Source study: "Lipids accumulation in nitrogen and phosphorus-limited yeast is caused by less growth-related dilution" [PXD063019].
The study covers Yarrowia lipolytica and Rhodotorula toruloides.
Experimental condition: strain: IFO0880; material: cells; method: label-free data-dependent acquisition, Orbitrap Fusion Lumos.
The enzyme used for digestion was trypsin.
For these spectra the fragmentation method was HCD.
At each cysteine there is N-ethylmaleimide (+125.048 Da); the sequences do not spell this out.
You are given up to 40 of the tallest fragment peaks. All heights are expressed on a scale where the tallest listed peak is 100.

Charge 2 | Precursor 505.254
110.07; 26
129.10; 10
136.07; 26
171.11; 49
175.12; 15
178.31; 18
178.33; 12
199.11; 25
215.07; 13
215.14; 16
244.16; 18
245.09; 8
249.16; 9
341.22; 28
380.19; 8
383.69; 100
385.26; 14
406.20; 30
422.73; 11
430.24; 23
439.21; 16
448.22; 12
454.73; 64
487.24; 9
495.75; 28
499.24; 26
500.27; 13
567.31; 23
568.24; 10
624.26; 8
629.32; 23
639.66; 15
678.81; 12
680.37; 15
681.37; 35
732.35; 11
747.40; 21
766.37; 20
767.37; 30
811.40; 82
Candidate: TPPM[+15.9949]PEPPK
How sure: 98%
Mods: oxidation on M4; Cleavages seen: 5 of 8; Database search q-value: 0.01; Neutral mass: 1008.493 Da; Residues whose order the peaks leave open: P3-M4, P5-E6, P8-K9
Explained peaks: {"y7": 811.40, "y8 2+": 454.73, "a2": 171.11, "y7 2+": 406.20, "y3": 341.22, "b2": 199.11, "y5": 567.31, "y7-CH4SO": 747.40, "y2": 244.16, "y8-CH4SO 2+": 422.73, "y1-H2O": 129.10, "int. PPM[+15.9949]PE": 568.24}
Further peaks fit a co-eluting peptide: LEHEDLPR (2+, m/z 504.76): y1 175.12, b3 380.19, y3 385.26, b5 624.26, y5 629.32